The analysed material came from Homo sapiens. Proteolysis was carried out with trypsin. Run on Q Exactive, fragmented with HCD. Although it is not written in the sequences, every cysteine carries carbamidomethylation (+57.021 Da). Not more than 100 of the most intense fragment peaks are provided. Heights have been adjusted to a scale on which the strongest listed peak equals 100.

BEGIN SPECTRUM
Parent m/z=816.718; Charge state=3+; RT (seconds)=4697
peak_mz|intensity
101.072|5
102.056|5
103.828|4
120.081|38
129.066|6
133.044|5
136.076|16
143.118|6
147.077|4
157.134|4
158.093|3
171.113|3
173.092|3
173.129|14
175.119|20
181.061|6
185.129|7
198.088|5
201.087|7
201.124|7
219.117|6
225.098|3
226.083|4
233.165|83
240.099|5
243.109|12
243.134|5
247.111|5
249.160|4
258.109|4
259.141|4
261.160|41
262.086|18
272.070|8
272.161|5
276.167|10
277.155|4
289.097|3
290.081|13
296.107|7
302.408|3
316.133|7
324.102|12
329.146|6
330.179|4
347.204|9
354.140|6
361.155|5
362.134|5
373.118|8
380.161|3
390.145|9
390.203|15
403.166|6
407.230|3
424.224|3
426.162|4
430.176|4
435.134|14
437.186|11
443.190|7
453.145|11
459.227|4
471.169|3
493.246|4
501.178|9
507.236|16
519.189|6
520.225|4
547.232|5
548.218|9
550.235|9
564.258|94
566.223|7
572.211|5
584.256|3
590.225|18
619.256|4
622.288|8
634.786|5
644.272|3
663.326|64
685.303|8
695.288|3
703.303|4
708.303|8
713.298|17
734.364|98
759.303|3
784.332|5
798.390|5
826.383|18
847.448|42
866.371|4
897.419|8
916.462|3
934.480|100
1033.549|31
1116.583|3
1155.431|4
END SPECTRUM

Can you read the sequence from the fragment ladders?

At charge 3+, a precursor m/z of 816.718 gives a neutral mass of 2447.132 Da.

y-ion ladder, read starting at the C-terminus, from H2O plus a proton (19.018):
y1 175.119: +156.101 = R
y2 276.167: +101.048 = T
y3 347.204: +71.037 = A
y4 507.236: +160.032 = C(+57.02)
y5 564.258: +57.022 = G
y6 663.326: +99.068 = V
y7 734.364: +71.038 = A
y8 847.448: +113.084 = L/I
y9 934.480: +87.032 = S
y10 1033.549: +99.069 = V
Taking the last y ion from MH+ leaves 1414.59 = a stretch of undetermined residues

Here is the b series, read from the N-terminus and starting from a proton (1.007):
b2 261.160: +260.153 = a gap that fits F + L/I (order open)
b3 390.203: +129.043 = E
b4 550.235: +160.032 = C(+57.02)
b5 713.298: +163.063 = Y
b6 826.383: +113.085 = L/I
b7 897.419: +71.036 = A

Joining the ladders at b 897.419 and y 1033.549: 518.18 = a stretch of undetermined residues

Sequence with mass gaps: [gap 260.153]ECYLA[gap 518.18]VSLAVGCATR. L = Leu or Ile.

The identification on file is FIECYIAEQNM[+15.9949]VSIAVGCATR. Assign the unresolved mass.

Gap 260.153 -> FI (260.152)
Gap 518.18 -> EQNM[+15.9949] (518.179)
Calculated mass 2447.128 Da; observed 2447.132 Da.

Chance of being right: 99%
Ions assigned: 101.072 (Q immonium), 102.056 (E immonium), 120.081 (F immonium), 133.044 (C(cam) immonium), 136.076 (Y immonium), 143.118 (AV-CO internal), 157.134 (IA-CO internal), 158.093 (y1-NH3), 171.113 (AV internal), 173.092 (AT internal), 173.129 (SI-CO internal), 175.119 (y1), 185.129 (IA internal), 201.087 (AE internal), 201.124 (SI internal), 219.117 (M[+15.9949]V-CO internal), 233.165 (a2), 240.099 (EQ-H2O internal), 243.109 (QN internal), 243.134 (IE internal), 247.111 (M[+15.9949]V internal), 249.160 (YI-CO internal), 258.109 (EQ internal), 259.141 (y2-NH3), 261.160 (b2), 262.086 (NM[+15.9949] internal), 272.070 (EC-H2O internal), 272.161 (SIA internal), 276.167 (y2), 277.155 (YI internal), 289.097 (GCA internal), 290.081 (EC internal), 296.107 (CY-CO internal), 324.102 (CY internal), 329.146 (AEQ internal), 330.179 (y3-NH3), 347.204 (y3), 361.155 (NM[+15.9949]V internal), 390.145 (QNM[+15.9949] internal), 390.203 (b3), 403.166 (IEC internal), 424.224 (y8²⁺), 435.134 (ECY-H2O internal), 437.186 (CYI internal), 443.190 (AEQN internal), 453.145 (ECY internal), 459.227 (y9-NH3²⁺), 507.236 (y4), 519.189 (EQNM[+15.9949] internal), 547.232 (y5-NH3), 550.235 (b4), 564.258 (y5), 663.326 (y6), 685.303 (a5), 695.288 (b5-H2O), 713.298 (b5), 734.364 (y7), 798.390 (a6), 826.383 (b6), 847.448 (y8), 897.419 (b7), 916.462 (y9-H2O), 934.480 (y9), 1033.549 (y10), 1116.583 (y11-CH4SO)